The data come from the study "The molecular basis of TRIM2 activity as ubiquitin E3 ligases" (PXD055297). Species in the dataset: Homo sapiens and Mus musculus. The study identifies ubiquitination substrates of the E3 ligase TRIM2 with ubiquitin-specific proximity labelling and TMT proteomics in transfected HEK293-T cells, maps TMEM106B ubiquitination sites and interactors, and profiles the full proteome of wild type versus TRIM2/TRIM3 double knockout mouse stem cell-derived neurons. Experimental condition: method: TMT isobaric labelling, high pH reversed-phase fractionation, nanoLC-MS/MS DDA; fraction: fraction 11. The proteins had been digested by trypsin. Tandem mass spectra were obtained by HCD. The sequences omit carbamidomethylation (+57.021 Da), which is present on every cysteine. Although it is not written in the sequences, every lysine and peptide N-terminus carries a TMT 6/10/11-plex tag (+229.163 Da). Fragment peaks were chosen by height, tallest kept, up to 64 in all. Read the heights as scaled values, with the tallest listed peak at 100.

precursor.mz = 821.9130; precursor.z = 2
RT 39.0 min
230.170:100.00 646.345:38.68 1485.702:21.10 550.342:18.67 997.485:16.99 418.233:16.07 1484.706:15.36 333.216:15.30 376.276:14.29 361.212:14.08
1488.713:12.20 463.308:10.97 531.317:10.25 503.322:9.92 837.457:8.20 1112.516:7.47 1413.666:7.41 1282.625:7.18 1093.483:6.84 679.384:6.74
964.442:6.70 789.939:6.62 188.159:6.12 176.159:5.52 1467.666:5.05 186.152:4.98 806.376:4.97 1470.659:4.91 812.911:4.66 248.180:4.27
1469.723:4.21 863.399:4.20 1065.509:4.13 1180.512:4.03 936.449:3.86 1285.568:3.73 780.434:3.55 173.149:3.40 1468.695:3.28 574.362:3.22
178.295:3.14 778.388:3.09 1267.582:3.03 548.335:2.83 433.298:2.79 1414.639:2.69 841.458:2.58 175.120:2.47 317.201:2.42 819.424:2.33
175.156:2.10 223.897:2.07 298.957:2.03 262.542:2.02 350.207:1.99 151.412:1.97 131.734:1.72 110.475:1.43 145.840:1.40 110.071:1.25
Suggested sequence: MGLDCGTESSK (99%)
Mods: only the fixed ones
Chemical formula: C61[13C]8H117N15[15N]2O24S2
Precursor mass error: +0.4 ppm
Bonds covered: 10 of 10
Protein: Phosphoglycerate kinase 1 (Pgk1, P09411)
Termini: one end was not made by the enzyme
Residues whose order the peaks leave open: none
Peak labels: [(230.170, "cleaved tag"), (333.216, "a1"), (361.212, "b1"), (376.276, "y1"), (418.233, "b2"), (463.308, "y2"), (503.322, "a3"), (531.317, "b3"), (550.342, "y3"), (646.345, "b4"), (679.384, "y4"), (780.434, "y5"), (806.376, "b5"), (812.911, "p-H2O^2"), (837.457, "y6"), (863.399, "b6"), (936.449, "a7"), (964.442, "b7"), (997.485, "y7"), (1093.483, "b8"), (1112.516, "y8"), (1180.512, "b9"), (1282.625, "y10")]